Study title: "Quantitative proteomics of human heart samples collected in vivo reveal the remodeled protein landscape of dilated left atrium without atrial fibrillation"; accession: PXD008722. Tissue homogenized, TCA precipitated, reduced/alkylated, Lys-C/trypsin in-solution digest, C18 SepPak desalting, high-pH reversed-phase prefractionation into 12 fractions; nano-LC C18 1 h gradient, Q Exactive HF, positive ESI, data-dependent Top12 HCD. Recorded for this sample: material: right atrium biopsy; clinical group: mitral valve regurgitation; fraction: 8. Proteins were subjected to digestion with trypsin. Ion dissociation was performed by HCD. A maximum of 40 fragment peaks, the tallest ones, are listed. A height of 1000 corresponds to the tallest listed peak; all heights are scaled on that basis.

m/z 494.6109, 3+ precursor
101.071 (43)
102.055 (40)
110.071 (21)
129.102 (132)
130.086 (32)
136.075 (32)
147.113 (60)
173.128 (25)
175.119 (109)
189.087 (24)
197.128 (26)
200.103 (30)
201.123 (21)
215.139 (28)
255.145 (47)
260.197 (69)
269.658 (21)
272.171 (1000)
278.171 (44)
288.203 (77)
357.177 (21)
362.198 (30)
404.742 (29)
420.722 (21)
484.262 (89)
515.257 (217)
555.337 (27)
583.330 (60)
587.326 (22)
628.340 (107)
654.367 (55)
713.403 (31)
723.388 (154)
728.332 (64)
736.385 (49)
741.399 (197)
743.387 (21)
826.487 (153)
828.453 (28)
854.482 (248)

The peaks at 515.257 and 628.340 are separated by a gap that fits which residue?
A residue mass of 113.084, that of leucine or isoleucine (L/I), matches the observed gap of 113.083.

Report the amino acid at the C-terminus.
Arginine (R).

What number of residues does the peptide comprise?
A total of 14 residues.

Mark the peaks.
y1 = 175.119; y2 = 272.171; y5 = 515.257; y6 = 628.340; y8 = 828.453; b4 = 484.262; b5 = 583.330; b6 = 654.367; b7 = 741.399; b8 = 854.482; y2-17 = 255.145; b7-18 = 723.388; b7-18^2 = 362.198; a5 = 555.337; a7 = 713.403; a8 = 826.487; int. SL-28 = 173.128; int. SL = 201.123; int. IGAD = 357.177; imm. Q = 101.071

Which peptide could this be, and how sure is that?
ARQQVASLIGADPR
Posterior probability: 0.99

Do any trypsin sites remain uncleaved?
1 (after R2).